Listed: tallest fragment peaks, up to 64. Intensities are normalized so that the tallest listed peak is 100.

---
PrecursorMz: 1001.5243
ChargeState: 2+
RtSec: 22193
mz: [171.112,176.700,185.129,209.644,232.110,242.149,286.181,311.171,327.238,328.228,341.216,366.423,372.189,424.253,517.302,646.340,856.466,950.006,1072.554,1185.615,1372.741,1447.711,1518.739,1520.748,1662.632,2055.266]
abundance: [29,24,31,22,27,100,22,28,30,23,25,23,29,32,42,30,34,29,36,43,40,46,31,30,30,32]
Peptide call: ALGLEFSVNTNPIEAGLEK
Chance of being right: 0.90
Chemical formula: C89H144N22O30; Theoretical neutral mass: 2001.0419 Da; Precursor mass error: -3.9 ppm; Backbone bonds with an ion: 6 of 18; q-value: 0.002; Precursor neutral mass: 2001.034 Da
Matched peaks: b2 = 185.129, b3 = 242.149, y5 = 517.302, y6 = 646.340, y8 = 856.466, y11 = 1185.615

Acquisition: The sample was sourced from Trichoplax sp. H2. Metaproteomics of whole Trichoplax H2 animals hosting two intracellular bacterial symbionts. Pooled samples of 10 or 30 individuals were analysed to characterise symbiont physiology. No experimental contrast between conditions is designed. Recorded for this sample: material: whole animals. Peptides were produced with trypsin as the protease. Fragmentation: HCD; instrument: Q Exactive.